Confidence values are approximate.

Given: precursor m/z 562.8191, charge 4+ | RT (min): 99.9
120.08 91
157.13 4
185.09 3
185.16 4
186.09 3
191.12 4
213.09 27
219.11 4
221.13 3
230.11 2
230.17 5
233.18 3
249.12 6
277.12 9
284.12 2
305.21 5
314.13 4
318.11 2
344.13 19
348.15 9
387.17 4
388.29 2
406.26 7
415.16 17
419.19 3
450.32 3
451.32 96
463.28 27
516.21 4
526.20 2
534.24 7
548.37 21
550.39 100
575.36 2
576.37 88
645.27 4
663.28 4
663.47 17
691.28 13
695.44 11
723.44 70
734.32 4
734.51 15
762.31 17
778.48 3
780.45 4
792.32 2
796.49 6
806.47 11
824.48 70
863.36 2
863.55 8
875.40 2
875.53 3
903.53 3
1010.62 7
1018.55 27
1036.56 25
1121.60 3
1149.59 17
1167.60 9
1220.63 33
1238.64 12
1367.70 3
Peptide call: (+304.21)-TGLFTPDMAFEAIVK(+304.21)
Confidence in the match: near certain
Other candidates: none found
Molecular formula: C92[13C]14H168N18[15N]4O28S
Monoisotopic mass: 2247.2470 Da
Matched intensity: 90%
Bonds covered: 13 of 14
Precursor neutral mass: 2247.247 Da
Order not shown by the fragments: P6-D7
Identified fragments:
* 120.08 = imm F
* 185.09 = internal PD-CO
* 191.12 = internal AF-CO
* 213.09 = internal PD
* 219.11 = internal AF
* 221.13 = internal FT-CO
* 249.12 = internal FT
* 277.12 = internal FE
* 305.21 = cleaved tag
* 314.13 = internal TPD
* 318.11 = internal DMA
* 344.13 = internal PDM
* 348.15 = internal AFE
* 406.26 = b1
* 415.16 = internal PDMA
* 419.19 = internal AFEA
* 451.32 = y1
* 463.28 = b2
* 548.37 = a3
* 550.39 = y2
* 576.37 = b3
* 663.47 = y3
* 691.28 = internal PDMAFE
* 695.44 = a4
* 723.44 = b4
* 734.51 = y4
* 796.49 = a5
* 806.47 = b5-H2O
* 824.48 = b5
* 863.55 = y5
* 903.53 = b6-H2O
* 1010.62 = y6
* 1018.55 = b7-H2O
* 1036.56 = b7
* 1149.59 = b8-H2O
* 1167.60 = b8
* 1220.63 = b9-H2O
* 1238.64 = b9
* 1367.70 = b10-H2O

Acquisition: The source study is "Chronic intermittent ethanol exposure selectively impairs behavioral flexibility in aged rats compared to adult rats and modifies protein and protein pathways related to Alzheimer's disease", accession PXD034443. Sample organism: Rattus norvegicus. Experimental condition: material: hippocampus; time: young adult (8 weeks old at start); tmt mix: ethanol gavage and water gavage rats; fraction: 11. Proteins were subjected to digestion with trypsin. The experiment used Q Exactive HF as its mass spectrometer.